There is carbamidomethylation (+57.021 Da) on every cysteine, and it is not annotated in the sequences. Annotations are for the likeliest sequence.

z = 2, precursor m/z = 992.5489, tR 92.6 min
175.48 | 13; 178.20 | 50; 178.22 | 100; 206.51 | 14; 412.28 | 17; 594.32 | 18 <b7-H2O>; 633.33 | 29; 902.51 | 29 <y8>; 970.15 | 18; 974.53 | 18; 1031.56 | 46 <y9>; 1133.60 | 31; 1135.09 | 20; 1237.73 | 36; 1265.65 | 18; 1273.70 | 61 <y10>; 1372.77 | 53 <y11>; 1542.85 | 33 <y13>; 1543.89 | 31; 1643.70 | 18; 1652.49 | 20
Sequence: GDVGLGLVK[GG]EGLVMVEVR
Estimated confidence: 90%
Modifications: a diglycine remnant of ubiquitin on K9
Calculated monoisotopic mass: 1983.0823 Da
Precursor mass error: +0.5 ppm
Share of listed intensity explained: 36%
Cleavages seen: 5 of 17
Source protein: Staphylococcal nuclease domain-containing protein 1 (SND1, Q7KZF4)
Location: 849-866
Precursor neutral mass: 1983.083 Da
Order taken from the database: G1-L5, G6-L7, G11-R18

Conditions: The sample derives from Homo sapiens. Experimental condition: strain: HEK293T; material: cells; genotype: mysterin RING finger mutant (H4014N) overexpression; extract: K-ε-GG ubiquitin remnant peptide enrichment. Digestion of the proteins employed trypsin. Tandem mass spectra were obtained on Orbitrap Fusion Lumos by means of HCD fragmentation.